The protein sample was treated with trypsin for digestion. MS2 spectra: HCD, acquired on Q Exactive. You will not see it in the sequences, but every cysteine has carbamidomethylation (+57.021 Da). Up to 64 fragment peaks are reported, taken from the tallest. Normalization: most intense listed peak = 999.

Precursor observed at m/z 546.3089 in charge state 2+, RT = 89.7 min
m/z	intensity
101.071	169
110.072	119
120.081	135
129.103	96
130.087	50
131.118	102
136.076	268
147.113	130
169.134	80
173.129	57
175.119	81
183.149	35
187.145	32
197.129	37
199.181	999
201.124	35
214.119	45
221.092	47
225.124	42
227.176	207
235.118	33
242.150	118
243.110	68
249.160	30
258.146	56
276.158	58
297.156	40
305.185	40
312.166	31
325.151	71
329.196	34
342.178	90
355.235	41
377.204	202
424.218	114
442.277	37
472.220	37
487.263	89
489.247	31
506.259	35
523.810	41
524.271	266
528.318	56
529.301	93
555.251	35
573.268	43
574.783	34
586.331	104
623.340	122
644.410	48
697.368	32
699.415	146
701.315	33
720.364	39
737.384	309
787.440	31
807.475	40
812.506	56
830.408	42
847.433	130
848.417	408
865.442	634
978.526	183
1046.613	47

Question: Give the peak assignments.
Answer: y1 at 147.113, y2 at 276.158, y3 at 377.204, y4 at 524.271, y5 at 623.340, y6 at 737.384, y7 at 865.442, y8 at 978.526, b2 at 227.176, b3 at 355.235, y1-H2O at 129.103, y1-NH3 at 130.087, y2-H2O at 258.146, y4-H2O at 506.259, y6-NH3 at 720.364, y7-H2O at 847.433, y7-NH3 at 848.417, y7-H2O²⁺ at 424.218, a2 at 199.181, int NV at 214.119, int QN at 243.110, int QNV at 342.178, int QNVF at 489.247, Q immonium at 101.071, F immonium at 120.081

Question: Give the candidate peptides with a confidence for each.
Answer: IIQNVFTEK (almost certain, 99%)
Probably co-isolated: LQM(+15.99)EAPHIIVGTPGR (3+, m/z 545.63): y1 at 175.119, b2 at 242.150, y3 at 329.196, y5 at 487.263, y6 at 586.331, y7 at 699.415, y8 at 812.506, y10 at 1046.613